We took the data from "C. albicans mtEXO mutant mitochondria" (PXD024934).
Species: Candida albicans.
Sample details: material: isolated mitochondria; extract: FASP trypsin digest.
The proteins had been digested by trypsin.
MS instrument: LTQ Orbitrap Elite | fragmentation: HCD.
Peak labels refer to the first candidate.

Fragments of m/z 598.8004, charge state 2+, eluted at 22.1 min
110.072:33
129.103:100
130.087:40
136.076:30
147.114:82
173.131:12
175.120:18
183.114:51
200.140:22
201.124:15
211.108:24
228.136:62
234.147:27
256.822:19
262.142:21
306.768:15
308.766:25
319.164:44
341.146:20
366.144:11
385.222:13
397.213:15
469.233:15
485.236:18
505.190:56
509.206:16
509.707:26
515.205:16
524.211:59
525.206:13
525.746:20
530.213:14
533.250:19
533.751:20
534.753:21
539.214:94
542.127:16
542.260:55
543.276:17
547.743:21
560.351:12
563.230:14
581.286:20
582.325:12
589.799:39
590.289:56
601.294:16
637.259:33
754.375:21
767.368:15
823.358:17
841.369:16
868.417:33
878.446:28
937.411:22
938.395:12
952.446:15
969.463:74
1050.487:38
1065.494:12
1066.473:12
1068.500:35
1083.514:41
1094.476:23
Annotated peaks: 129.10 (y(1)-H2O) | 130.09 (y(1)-NH3) | 147.11 (y(1)) | 200.14 (a(2)) | 211.11 (b(2)-NH3) | 228.14 (b(2)) | 262.14 (y(2)) | 319.16 (y(3)) | 485.24 (y(9)^2+) | 525.75 (b(10)^2+) | 533.25 (y(10)-H2O^2+) | 533.75 (y(10)-NH3^2+) | 542.26 (y(10)^2+) | 560.35 (y(5)) | 589.80 (precursor-H2O^2+) | 590.29 (precursor-NH3^2+) | 637.26 (b(6)) | 754.38 (y(7)) | 868.42 (y(8)) | 878.45 (b(8)) | 952.45 (y(9)-NH3) | 969.46 (y(9)) | 1050.49 (b(10)) | 1065.49 (y(10)-H2O) | 1066.47 (y(10)-NH3) | 1083.51 (y(10))
ID: LNTNGDIKGDK + a sodium ion in place of a proton (+21.982 Da) (site open) (very likely)
Protein: Ecm33p (ECM33, A0A1D8PCY4); Residues: 342-352; Taxon: Candida albicans